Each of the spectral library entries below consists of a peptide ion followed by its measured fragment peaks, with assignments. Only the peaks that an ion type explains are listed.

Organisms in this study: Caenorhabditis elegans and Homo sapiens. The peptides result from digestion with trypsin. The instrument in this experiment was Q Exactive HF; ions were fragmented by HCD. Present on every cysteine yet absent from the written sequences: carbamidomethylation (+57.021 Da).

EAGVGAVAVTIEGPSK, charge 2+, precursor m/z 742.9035
m/z 129.066 (11.5) "AG internal";
m/z 129.103 (94.6) "y1-H2O+";
m/z 130.087 (16.5) "y1-NH3+";
m/z 143.118 (13.6) "AV-CO internal";
m/z 147.113 (35.2) "y1+";
m/z 155.082 (22.6) "GP internal";
m/z 157.097 (12.8) "GV internal";
m/z 171.113 (14.3) "AV internal";
m/z 173.093 (21.2) "a2+";
m/z 183.077 (49.8) "b2-H2O+";
m/z 183.113 (14.9) "VT-H2O internal";
m/z 185.092 (7.9) "PS internal";
m/z 187.144 (14.3) "TI-CO internal";
m/z 201.087 (26.3) "b2+";
m/z 201.122 (13.1) "VT internal";
m/z 214.119 (12.8) "GVG internal";
m/z 215.140 (11.2) "TI internal";
m/z 228.134 (22.6) "AGV internal";
m/z 240.097 (20.3) "b3-H2O+";
m/z 242.151 (9.0) "AVA internal";
m/z 254.151 (8.9) "AVT-H2O internal";
m/z 258.109 (84.9) "b3+";
m/z 272.163 (10.4) "AVT internal";
m/z 285.156 (17.8) "AGVG internal";
m/z 299.173 (24.0) "GAVA internal";
m/z 313.189 (9.1) "y3-H2O+";
m/z 329.181 (27.9) "a4+";
m/z 331.197 (34.4) "y3+";
m/z 339.167 (27.6) "b4-H2O+";
m/z 357.176 (13.9) "b4+";
m/z 388.219 (100.0) "y4+";
m/z 396.188 (58.4) "b5-H2O+";
m/z 457.241 (14.1) "a6+";
m/z 467.225 (35.4) "b6-H2O+";
m/z 485.235 (18.7) "b6+";
m/z 499.249 (16.5) "y5-H2O+";
m/z 517.263 (53.9) "y5+";
m/z 566.294 (11.6) "b7-H2O+";
m/z 630.349 (30.4) "y6+";
m/z 731.398 (55.5) "y7+";
m/z 830.468 (33.1) "y8+";
m/z 901.502 (86.4) "y9+";
m/z 1000.571 (46.2) "y10+";
m/z 1071.608 (21.8) "y11+";
m/z 1128.629 (91.9) "y12+"
Confidence: very strong, 99%

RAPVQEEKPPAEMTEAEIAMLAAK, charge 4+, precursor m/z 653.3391
m/z 185.129 (14.5) "IA internal";
m/z 197.129 (11.6) "PV internal";
m/z 200.139 (10.9) "y2-H2O+";
m/z 201.087 (15.5) "AE internal";
m/z 201.123 (20.5) "y2-NH3+";
m/z 213.087 (15.1) "TE-H2O internal";
m/z 218.151 (28.1) "y2+";
m/z 228.144 (14.9) "b2+";
m/z 231.098 (17.6) "TE internal";
m/z 266.150 (9.5) "PPA internal";
m/z 289.188 (35.3) "y3+";
m/z 316.169 (23.3) "IAM internal";
m/z 395.194 (31.9) "PPAE internal";
m/z 402.271 (33.7) "y4+";
m/z 424.267 (29.0) "b4+";
m/z 518.282 (13.4) "b9++";
m/z 522.266 (13.2) "b14+++";
m/z 526.234 (11.0) "PPAEM internal";
m/z 533.311 (29.2) "y5+";
m/z 552.326 (19.4) "b5+";
m/z 602.326 (24.7) "b11++";
m/z 604.351 (71.2) "y6+";
m/z 658.337 (14.5) "b12-NH3++";
m/z 666.850 (100.0) "b12++";
m/z 681.364 (12.7) "b6+";
m/z 717.442 (36.2) "y7+";
m/z 732.371 (51.9) "b13++";
m/z 773.883 (30.6) "b14-H2O++";
m/z 782.894 (19.5) "b14++";
m/z 810.412 (35.7) "b7+";
m/z 846.477 (31.0) "y8+";
m/z 847.424 (23.9) "b15++";
m/z 873.938 (10.3) "b16-H2O++";
m/z 882.932 (15.4) "b16++";
m/z 917.514 (28.4) "y9+";
m/z 938.505 (30.3) "b8+";
m/z 947.460 (25.1) "b17++"
Confidence: very strong, 99%

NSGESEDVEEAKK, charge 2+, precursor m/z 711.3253
m/z 102.056 (27.3) "imm E";
m/z 129.103 (100.0) "y1-H2O+";
m/z 130.086 (32.8) "y1-NH3+";
m/z 145.060 (11.7) "SG internal";
m/z 147.113 (77.8) "y1+";
m/z 159.076 (16.8) "GE-CO internal";
m/z 174.087 (63.7) "a2+";
m/z 185.056 (20.6) "b2-NH3+";
m/z 187.072 (13.5) "GE internal";
m/z 200.139 (14.6) "AK internal";
m/z 202.083 (87.1) "b2+";
m/z 259.104 (15.8) "b3+";
m/z 274.103 (22.0) "SGE internal";
m/z 275.208 (19.1) "y2+";
m/z 346.244 (25.6) "y3+";
m/z 475.292 (20.5) "y4+";
m/z 604.329 (28.3) "y5+";
m/z 610.788 (24.9) "y11++";
m/z 654.297 (26.2) "y12++";
m/z 702.316 (15.5) "precursor-H2O++";
m/z 818.424 (34.2) "y7+";
m/z 947.471 (22.5) "y8+";
m/z 1034.502 (66.9) "y9+";
m/z 1163.533 (12.7) "y10+";
m/z 1220.556 (41.4) "y11+"
Confidence: very strong, 99%